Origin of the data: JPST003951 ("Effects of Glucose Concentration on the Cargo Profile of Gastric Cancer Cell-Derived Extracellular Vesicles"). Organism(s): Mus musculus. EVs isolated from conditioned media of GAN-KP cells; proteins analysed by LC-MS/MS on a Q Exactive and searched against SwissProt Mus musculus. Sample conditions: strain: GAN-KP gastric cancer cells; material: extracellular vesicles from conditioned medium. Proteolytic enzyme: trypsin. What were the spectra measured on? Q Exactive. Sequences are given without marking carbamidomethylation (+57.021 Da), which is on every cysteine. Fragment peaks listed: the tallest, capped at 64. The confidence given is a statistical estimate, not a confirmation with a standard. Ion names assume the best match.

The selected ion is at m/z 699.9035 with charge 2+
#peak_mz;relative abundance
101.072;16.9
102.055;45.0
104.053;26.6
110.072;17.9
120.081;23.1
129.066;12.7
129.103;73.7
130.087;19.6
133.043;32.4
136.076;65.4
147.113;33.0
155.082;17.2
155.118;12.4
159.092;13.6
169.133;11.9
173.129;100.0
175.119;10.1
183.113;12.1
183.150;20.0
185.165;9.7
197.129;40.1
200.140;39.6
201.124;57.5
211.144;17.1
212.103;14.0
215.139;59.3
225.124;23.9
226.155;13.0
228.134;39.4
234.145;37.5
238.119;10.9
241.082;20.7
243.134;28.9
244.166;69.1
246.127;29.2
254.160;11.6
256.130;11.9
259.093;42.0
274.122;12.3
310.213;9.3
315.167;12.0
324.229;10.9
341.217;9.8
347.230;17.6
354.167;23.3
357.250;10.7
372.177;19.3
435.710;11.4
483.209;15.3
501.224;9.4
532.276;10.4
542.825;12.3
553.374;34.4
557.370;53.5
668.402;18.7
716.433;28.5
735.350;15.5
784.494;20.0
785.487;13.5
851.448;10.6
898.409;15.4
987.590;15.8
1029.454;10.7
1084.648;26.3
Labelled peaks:
y1 147.113
y2 244.166
y3 357.250
y5 553.374
y6 716.433
y9 987.590
y10 1084.648
y10 2+ 542.825
b2 201.124
b3 315.167
y1-H2O 129.103
y1-NH3 130.087
y2-H2O 226.155
b2-H2O 183.113
a2 173.129
int PGT-H2O 238.119
int PGT 256.130
int PVL 310.213
int PGTIY 532.276
Y immonium 136.076
Peptide matches:
  SLNPGTIYPVLPK | 98%
Mods: none
Monoisotopic mass: 1397.7919 Da
Precursor mass error: +0.4 ppm
Share of listed intensity explained: 39%
Taxon: Mus musculus
Order not shown by the fragments: S1-L2, G5-I7, P9-V10